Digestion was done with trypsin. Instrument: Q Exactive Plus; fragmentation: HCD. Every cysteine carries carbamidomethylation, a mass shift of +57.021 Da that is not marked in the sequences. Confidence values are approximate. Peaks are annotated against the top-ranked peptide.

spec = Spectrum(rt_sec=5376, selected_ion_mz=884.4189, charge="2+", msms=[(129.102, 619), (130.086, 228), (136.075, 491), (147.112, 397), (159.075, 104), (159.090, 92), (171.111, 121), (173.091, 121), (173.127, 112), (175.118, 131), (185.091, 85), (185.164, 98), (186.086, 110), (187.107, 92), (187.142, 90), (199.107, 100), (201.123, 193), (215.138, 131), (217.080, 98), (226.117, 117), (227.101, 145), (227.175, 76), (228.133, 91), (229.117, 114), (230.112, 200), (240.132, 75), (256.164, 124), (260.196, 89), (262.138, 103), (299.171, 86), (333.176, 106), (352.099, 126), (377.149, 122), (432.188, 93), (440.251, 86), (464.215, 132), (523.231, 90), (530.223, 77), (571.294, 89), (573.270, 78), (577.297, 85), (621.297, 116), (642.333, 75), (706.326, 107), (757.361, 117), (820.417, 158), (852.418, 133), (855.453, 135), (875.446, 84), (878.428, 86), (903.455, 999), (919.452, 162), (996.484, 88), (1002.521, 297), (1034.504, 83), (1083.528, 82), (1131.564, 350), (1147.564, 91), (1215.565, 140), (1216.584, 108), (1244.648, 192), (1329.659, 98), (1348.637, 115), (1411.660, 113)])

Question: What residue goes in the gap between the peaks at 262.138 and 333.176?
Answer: Measured gap 71.038 versus residue mass 71.037: a match to alanine (A).

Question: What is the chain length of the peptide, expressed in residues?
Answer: A total of 17 residues.

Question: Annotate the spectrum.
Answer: y1 (147.112) | y2 (262.138) | y3 (333.176) | y4 (464.215) | y5 (577.297) | y9 (903.455) | y10 (1002.521) | y11 (1131.564) | y12 (1244.648) | b2 (173.091) | b3 (230.112) | b4 (377.149) | y1-H2O (129.102) | y1-NH3 (130.086) | b6-CH4SO (573.270) | precursor-CH4SO^2 (852.418) | int(AAL) (256.164) | int(GM[+15.9949]M[+15.9949]) (352.099) | int(PSAAL) (440.251)

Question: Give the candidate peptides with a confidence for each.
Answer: TAGM[+15.9949]M[+15.9949]IEVPSAALMADK (prob. 99%)

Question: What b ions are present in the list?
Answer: b2, b3 and b4.

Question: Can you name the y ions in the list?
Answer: y1, y2, y3, y4, y5, y9, y10, y11 and y12.

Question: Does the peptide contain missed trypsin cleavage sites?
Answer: It has none.